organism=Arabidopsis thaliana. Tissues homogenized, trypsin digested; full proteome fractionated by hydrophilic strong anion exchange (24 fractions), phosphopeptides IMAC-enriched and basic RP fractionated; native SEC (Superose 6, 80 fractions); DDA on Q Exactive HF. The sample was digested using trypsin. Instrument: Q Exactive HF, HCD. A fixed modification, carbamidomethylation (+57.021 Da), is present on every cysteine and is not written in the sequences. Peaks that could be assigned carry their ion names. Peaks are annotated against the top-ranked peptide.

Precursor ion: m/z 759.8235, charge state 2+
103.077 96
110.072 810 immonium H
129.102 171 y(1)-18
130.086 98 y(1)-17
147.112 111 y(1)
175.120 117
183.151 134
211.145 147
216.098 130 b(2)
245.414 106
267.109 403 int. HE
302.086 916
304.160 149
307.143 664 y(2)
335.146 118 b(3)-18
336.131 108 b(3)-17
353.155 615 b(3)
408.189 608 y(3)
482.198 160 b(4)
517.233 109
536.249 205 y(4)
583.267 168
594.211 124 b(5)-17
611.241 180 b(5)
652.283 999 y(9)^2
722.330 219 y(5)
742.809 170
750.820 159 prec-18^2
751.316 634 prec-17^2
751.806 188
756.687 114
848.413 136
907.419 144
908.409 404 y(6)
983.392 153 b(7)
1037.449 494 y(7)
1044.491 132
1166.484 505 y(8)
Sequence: TNHEEWWQTCK
Est. probability: 99%
Modifications: only the fixed ones
Formula: C66H91N19O21S
Calculated monoisotopic mass: 1517.6358 Da
Matched intensity: 74%
Cleavages seen: 9 of 10
Observed mass: 1517.632 Da
Residues whose order the peaks leave open: T1-N2